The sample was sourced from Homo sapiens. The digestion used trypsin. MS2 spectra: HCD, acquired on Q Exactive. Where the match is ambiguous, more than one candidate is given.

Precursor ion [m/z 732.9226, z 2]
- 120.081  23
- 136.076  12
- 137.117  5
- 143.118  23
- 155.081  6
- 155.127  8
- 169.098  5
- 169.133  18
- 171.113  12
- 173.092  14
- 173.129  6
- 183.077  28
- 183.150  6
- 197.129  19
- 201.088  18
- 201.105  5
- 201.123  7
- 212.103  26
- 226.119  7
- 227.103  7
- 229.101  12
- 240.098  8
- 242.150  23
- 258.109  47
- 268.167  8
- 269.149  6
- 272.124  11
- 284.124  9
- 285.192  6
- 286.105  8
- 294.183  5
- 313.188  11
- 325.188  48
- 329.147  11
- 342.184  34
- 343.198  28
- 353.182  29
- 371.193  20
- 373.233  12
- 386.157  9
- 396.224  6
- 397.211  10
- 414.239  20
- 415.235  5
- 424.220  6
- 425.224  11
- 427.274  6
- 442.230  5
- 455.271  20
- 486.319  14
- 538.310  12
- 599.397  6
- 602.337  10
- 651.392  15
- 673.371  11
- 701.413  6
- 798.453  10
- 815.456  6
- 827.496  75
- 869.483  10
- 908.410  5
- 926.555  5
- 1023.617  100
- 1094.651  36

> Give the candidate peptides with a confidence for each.
EAGLAPVPMIIFAK(+8)
ID confidence: 99%
Runners-up: none found

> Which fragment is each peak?
mz,ion
155.127,y1
373.233,y3
486.319,y4
599.397,y5
827.496,y7
1023.617,y9
1094.651,y10
201.088,b2
258.109,b3
371.193,b4
442.230,b5
137.117,y1-H2O
455.271,y8-NH3++
183.077,b2-H2O
240.098,b3-H2O
353.182,b4-H2O
424.220,b5-H2O
173.092,a2
343.198,a4
143.118,internal GL-CO
169.098,internal AP
169.133,internal PV-CO
171.113,internal GL
197.129,internal PV
201.105,internal PM-CO
229.101,internal PM
242.150,internal AGL
268.167,internal APV
294.183,internal PVP
313.188,internal AGLA
342.184,internal PMI
425.224,internal PVPM
538.310,internal PVPMI
602.337,internal PMIIF
651.392,internal PVPMII
673.371,internal PMIIFA
120.081,imm(F)

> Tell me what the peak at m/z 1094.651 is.
Ion: y10. m/z: 1094.651. Corresponds to the last 10 residues (APVPMIIFAK), charge 1+.